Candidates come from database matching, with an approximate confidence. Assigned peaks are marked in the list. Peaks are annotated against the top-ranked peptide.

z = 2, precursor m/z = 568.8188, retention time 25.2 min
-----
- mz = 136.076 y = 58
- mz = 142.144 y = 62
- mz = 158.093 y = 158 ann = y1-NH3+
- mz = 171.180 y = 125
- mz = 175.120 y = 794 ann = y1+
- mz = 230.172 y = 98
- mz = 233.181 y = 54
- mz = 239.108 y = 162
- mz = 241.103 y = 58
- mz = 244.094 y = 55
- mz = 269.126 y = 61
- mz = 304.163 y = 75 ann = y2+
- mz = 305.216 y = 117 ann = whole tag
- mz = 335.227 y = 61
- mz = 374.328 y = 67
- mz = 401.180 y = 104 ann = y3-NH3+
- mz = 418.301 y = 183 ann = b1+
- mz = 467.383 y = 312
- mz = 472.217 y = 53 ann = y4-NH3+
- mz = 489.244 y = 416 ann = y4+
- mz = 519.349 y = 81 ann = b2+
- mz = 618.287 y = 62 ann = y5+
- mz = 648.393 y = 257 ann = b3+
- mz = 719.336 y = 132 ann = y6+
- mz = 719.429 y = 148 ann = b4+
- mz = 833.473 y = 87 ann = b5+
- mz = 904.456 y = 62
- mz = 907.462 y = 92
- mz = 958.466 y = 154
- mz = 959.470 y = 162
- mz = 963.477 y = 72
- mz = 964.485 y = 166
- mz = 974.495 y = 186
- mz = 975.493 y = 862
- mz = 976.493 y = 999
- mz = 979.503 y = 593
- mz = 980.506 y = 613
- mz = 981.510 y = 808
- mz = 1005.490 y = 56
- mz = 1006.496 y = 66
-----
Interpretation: [TMTpro]-LTEANER
Conf.: 99%
Other contenders: none in contention
Mods: a TMTpro tag on the N-terminus | Formula: C41[13C]7H82N12[15N]2O17 | Precursor error: +6.4 ppm | Bonds covered: 6 of 6 | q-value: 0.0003 | From protein: Gem-associated protein 5 (Gemin5, Q8BX17) | Position in protein: 1432-1438 | Species: Mus musculus | Residues the ladder does not order: none

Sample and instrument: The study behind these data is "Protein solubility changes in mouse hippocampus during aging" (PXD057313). Organism(s): Mus musculus. The sample: run type: fraction series; material: hippocampus; fraction: 27. Digest: trypsin. For these measurements the instrument was Orbitrap Exploris 480 and fragmentation was done by HCD.